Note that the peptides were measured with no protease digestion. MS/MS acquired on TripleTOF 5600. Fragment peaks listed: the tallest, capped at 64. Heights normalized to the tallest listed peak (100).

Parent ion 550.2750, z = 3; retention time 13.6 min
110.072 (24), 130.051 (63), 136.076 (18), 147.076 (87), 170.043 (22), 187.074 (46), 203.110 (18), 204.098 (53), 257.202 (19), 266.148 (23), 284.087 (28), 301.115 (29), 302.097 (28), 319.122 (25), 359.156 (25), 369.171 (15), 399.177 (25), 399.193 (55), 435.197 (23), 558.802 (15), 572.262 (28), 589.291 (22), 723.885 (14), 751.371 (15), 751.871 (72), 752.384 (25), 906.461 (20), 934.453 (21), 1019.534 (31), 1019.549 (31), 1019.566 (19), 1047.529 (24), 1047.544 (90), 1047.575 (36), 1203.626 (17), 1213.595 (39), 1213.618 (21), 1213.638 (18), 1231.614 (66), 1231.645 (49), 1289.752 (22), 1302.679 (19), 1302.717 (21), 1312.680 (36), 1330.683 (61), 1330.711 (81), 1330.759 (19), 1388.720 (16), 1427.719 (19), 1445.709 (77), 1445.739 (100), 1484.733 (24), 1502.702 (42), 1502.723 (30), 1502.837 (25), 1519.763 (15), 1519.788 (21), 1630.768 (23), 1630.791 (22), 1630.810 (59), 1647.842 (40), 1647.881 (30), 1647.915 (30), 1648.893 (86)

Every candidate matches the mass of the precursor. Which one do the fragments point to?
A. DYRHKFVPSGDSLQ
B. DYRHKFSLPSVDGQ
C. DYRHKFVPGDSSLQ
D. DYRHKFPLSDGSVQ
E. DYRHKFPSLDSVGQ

Answer: B, DYRHKFSLPSVDGQ. How many b and y ions does each candidate match? 5 for A, 12 for B, 5 for C, 5 for D and 7 for E.

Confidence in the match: 99%
Peak identities:
ion	m/z
b8	1047.544
y1	147.076
b12	1445.709
b13++	751.871
b10	1231.614
y1-NH3	130.051
b11	1330.683
y2	204.098
y2-NH3	187.074
b11-H2O	1312.680
a8	1019.534
b13	1502.723
y3-H2O	301.115
b4	572.262
y3-NH3	302.097
internal SVDG	359.156
y3	319.122
b13++ iso1	752.384
b13-H2O	1484.733
immonium H	110.072
b3	435.197
b10-H2O	1213.618
b7	934.453
a7	906.461
b12-H2O	1427.719
a11	1302.679
immonium Y	136.076
a10	1203.626